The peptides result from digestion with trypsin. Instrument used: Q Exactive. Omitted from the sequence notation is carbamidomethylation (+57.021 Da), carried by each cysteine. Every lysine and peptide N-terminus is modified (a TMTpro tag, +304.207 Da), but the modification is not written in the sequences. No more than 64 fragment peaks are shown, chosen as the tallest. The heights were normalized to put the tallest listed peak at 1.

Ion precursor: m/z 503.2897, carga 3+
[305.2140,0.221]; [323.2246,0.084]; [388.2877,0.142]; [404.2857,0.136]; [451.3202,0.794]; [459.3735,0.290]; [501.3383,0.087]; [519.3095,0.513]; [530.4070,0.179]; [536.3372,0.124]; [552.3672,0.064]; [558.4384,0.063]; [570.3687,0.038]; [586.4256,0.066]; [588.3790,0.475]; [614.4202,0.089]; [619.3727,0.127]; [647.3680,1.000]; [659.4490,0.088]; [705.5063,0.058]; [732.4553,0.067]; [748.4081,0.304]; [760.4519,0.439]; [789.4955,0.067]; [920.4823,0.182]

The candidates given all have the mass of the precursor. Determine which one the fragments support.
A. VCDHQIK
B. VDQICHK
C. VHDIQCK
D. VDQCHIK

The peptide is VDQICHK (B). b and y ions matched: 2 for A, 8 for B, 2 for C and 4 for D.

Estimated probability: 99%
Marked peaks:
- 451.32: y1
- 588.38: y2
- 748.41: y3
- 404.29: b1
- 519.31: b2
- 647.37: b3
- 760.45: b4
- 920.48: b5
- 570.37: y2-H2O
- 619.37: a3
- 732.46: a4
- 305.21: tag ion